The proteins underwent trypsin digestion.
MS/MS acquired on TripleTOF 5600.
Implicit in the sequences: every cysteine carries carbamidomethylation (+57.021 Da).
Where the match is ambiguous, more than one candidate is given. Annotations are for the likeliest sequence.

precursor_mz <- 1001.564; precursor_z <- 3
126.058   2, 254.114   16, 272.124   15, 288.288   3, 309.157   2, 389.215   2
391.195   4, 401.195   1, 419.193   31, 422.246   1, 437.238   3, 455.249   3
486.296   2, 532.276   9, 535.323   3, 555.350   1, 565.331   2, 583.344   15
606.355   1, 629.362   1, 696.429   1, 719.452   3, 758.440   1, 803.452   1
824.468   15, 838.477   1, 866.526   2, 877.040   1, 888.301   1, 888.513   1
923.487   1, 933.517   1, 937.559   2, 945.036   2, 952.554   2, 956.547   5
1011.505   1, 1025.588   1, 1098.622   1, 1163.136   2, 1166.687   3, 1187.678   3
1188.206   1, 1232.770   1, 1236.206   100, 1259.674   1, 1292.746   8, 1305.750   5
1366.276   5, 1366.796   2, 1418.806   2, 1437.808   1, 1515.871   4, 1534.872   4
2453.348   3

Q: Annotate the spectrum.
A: y4+ = 486.296; y5+ = 583.344; y6+ = 696.429; y8+ = 956.547; y9++ = 535.323; y10+ = 1166.687; y12+ = 1437.808; y13+ = 1534.872; y14++ = 803.452; y18++ = 1025.588; y21++ = 1187.678; y22++ = 1236.206; y23++ = 1292.746; y24++ = 1366.276; b2+ = 272.124; b3+ = 419.193; b4+ = 532.276; y5-H2O+ = 565.331; b2-H2O+ = 254.114; a3+ = 391.195; int(PPN) = 309.157; int(PPLE) = 437.238

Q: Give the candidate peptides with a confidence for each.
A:
  (+42.01)-TQFLPPNLLALFAPRDPIPYLPPLEK - 99%

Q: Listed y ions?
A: y4, y5, y6, y8, y9, y10, y12, y13, y14, y18, y21, y22, y23 and y24.

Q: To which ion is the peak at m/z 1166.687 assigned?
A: m/z 1166.687 is labelled y10+, which refers to the last 10 residues (PIPYLPPLEK), charge 1+.

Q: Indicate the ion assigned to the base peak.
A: Identity of m/z 1236.206: y22++ - the last 22 residues (PPNLLALFAPRDPIPYLPPLEK), charge 2+.